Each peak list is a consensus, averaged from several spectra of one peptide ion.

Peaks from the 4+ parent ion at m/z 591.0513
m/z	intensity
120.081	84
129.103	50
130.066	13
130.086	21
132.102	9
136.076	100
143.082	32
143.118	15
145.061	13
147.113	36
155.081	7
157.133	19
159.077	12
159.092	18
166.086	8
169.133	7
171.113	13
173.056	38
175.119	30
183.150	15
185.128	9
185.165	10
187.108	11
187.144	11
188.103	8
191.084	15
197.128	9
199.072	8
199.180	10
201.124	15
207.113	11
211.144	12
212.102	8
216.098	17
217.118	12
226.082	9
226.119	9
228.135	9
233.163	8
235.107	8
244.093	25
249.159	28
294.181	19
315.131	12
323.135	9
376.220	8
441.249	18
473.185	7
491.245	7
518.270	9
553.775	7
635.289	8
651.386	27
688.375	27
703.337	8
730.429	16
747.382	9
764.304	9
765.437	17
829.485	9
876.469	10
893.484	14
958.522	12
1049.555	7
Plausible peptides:
#1 DGAALGYSHGFN(deam)IVEVGEQIRK (0.90)
Formula: C104H161N29O34
Calculated monoisotopic mass: 2360.1761 Da
Share of listed intensity explained: 41%
Bonds covered: 7 of 21
Protein match: Ketol-acid reductoisomerase (NADP(+)) (ilvC, P05793)
Residues: 124-145
Order not shown by the fragments: D1-G2, L5-V14, G17-R21
Peak labels: 120.08 = immonium F; 129.10 = y1-H2O; 130.09 = y1-NH3; 136.08 = immonium Y; 145.06 = a2; 147.11 = y1; 173.06 = b2; 216.10 = a3; 226.08 = b3-H2O; 244.09 = b3; 315.13 = b4; 730.43 = y6; 829.49 = y7; 958.52 = y8

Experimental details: Sample from Escherichia coli. Frag. method: HCD.